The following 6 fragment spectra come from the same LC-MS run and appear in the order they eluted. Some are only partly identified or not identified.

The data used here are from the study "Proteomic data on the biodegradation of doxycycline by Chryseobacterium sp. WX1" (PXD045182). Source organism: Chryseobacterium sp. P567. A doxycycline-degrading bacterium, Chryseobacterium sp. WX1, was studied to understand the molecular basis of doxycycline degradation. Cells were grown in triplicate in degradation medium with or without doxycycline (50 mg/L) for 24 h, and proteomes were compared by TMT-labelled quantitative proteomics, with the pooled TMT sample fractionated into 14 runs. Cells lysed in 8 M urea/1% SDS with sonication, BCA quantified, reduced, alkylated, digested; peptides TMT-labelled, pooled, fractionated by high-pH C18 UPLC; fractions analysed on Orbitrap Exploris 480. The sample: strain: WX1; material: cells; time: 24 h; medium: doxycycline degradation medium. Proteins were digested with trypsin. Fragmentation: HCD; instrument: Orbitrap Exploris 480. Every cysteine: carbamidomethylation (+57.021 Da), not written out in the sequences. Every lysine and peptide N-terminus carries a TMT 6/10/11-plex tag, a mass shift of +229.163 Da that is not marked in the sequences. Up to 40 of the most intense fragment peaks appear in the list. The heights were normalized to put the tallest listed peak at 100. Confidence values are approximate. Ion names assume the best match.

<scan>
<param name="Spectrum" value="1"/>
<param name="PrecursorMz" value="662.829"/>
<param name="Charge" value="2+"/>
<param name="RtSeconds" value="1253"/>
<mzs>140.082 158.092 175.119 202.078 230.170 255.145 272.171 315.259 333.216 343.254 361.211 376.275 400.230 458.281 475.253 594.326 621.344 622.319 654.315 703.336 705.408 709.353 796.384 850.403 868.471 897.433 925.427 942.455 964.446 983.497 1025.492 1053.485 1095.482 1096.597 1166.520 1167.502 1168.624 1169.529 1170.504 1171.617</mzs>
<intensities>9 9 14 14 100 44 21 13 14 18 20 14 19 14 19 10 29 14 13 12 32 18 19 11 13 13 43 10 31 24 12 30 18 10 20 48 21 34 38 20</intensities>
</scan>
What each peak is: 175.12 is y1; 272.17 is y2; 400.23 is y3; 703.34 is y6; 850.40 is y7; 964.45 is y8; 361.21 is b1; 475.25 is b2; 622.32 is b3; 709.35 is b4; 796.38 is b5; 925.43 is b6; 1053.49 is b7; 158.09 is y1-NH3; 255.15 is y2-NH3; 333.22 is a1; 594.33 is a3; 897.43 is a6; 1025.49 is a7; 654.32 is precursor-NH3++; 230.17 is cleaved tag
Proposed sequence: MNFSSEQPR - 99%

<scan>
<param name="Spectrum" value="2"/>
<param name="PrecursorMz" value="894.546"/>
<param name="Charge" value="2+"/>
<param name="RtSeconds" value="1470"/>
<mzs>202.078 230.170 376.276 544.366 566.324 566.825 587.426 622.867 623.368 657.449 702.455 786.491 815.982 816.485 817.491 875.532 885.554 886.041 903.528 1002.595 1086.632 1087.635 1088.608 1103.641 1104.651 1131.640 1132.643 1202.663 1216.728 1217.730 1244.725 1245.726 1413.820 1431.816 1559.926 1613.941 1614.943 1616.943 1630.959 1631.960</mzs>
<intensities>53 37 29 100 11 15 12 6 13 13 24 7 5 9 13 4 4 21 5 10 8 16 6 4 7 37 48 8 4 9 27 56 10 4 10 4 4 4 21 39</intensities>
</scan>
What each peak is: 376.28 is y1; 544.37 is y3; 657.45 is y4; 786.49 is y5; 885.55 is y6; 1086.63 is y8; 587.43 is b1; 702.46 is b2; 903.53 is b4; 1002.60 is b5; 1131.64 is b6; 566.32 is b6++; 1244.73 is b7; 622.87 is b7++; 875.53 is a4; 1103.64 is a6; 1216.73 is a7; 230.17 is cleaved tag; 566.83 is b6++ 13C; 1132.64 is b6 13C
Proposed sequence: KDNSVEIPAK - 99%
Protein match: Glutamine synthetase type III (EU348_18090, A0A411DRI2); Location: 19-28

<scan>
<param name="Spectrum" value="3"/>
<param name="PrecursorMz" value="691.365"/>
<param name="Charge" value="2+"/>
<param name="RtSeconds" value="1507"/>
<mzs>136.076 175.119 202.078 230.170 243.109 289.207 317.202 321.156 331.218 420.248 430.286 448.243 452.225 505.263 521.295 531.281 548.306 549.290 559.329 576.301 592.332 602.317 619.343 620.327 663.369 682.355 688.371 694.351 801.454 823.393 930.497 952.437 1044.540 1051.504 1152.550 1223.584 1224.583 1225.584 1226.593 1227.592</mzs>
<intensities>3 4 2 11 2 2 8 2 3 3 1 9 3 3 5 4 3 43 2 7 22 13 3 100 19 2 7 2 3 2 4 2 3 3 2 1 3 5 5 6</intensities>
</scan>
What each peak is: 175.12 is y1; 452.23 is y3; 694.35 is y5; 823.39 is y6; 952.44 is y7; 1051.50 is y8; 331.22 is b1; 430.29 is b2; 559.33 is b3; 688.37 is b4; 801.45 is b5; 930.50 is b6; 1044.54 is b7; 321.16 is y2-NH3; 682.36 is precursor-H2O++; 136.08 is immonium Y; 230.17 is cleaved tag
Proposed sequence: TVEEIENYR - 90%
Protein match: Xaa-Pro aminopeptidase (AOB46_11740, A0A0N0IVW8); Location: 451-459

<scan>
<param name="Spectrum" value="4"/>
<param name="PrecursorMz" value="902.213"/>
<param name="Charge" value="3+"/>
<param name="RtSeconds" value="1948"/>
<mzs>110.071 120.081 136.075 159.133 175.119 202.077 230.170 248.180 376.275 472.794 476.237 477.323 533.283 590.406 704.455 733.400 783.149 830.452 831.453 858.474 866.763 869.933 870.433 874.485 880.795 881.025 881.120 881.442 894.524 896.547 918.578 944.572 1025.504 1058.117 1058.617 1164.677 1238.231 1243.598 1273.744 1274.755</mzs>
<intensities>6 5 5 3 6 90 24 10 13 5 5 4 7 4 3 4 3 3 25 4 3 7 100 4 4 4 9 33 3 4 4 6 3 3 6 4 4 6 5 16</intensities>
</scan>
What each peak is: 376.28 is y1; 477.32 is y2; 590.41 is y3; 704.46 is y4; 918.58 is y6; 1274.76 is y9; 881.03 is y11++; 944.57 is b4; 472.79 is b4++; 1058.12 is b12++; 896.55 is precursor-NH3+++; 230.17 is cleaved tag; 1058.62 is b12++ 13C
Proposed sequence: EKLDKEENITLNITK - 90%
Protein match: Tail-specific protease (EU348_19075, A0A411DS04); Location: 621-635

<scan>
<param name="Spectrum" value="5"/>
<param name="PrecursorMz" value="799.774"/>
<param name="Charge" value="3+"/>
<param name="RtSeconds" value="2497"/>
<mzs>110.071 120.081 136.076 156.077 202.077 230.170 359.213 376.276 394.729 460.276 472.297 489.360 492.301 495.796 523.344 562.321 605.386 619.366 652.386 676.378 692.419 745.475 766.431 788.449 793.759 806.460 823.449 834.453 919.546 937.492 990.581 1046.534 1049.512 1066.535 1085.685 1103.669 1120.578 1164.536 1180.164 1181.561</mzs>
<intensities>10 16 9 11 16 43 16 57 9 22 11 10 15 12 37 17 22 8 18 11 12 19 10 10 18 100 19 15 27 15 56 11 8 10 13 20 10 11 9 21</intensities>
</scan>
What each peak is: 376.28 is y1; 523.34 is y2; 652.39 is y3; 766.43 is y4; 823.45 is y5; 937.49 is y6; 1066.54 is y7; 1181.56 is y8; 492.30 is b2; 605.39 is b3; 692.42 is b4; 806.46 is b5; 919.55 is b6; 990.58 is b7; 1103.67 is b8; 1049.51 is y7-NH3; 1164.54 is y8-NH3; 788.45 is b5-H2O; 120.08 is immonium F; 136.08 is immonium Y; 230.17 is cleaved tag
Proposed sequence: YVISNIALIDENGNEFK - 99%
Protein match: Copper-binding protein MbnP-like domain-containing protein (EU348_12590, A0A411DNM6); Location: 75-91

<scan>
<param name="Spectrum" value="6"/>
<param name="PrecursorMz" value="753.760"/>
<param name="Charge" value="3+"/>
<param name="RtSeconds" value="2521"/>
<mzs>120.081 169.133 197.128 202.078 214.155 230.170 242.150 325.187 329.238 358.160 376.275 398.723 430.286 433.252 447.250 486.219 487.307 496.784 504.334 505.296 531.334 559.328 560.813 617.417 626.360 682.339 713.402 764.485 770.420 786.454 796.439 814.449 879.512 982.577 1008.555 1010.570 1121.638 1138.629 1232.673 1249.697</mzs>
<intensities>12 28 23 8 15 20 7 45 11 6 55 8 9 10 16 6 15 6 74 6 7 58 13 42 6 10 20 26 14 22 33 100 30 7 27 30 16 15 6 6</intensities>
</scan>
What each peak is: 376.28 is y1; 504.33 is y2; 617.42 is y3; 764.49 is y4; 879.51 is y5; 1008.56 is y6; 1121.64 is y7; 1249.70 is y8; 329.24 is b1; 430.29 is b2; 559.33 is b3; 713.40 is b5; 814.45 is b6; 1010.57 is b8; 1138.63 is b9; 487.31 is y2-NH3; 1232.67 is y8-NH3; 796.44 is b6-H2O; 531.33 is a3; 786.45 is a6; 982.58 is a8; 169.13 is PV-CO internal; 197.13 is PV internal; 214.16 is QL-CO internal; 242.15 is QL internal; 325.19 is PVQ internal; 358.16 is LED internal; 486.22 is QLED internal; 682.34 is PVQLED internal; 120.08 is immonium F; 230.17 is cleaved tag
Proposed sequence: VTEPGTPVQLEDFLQK - 50%; else VTEPGTPVQIEDFLQK - 50%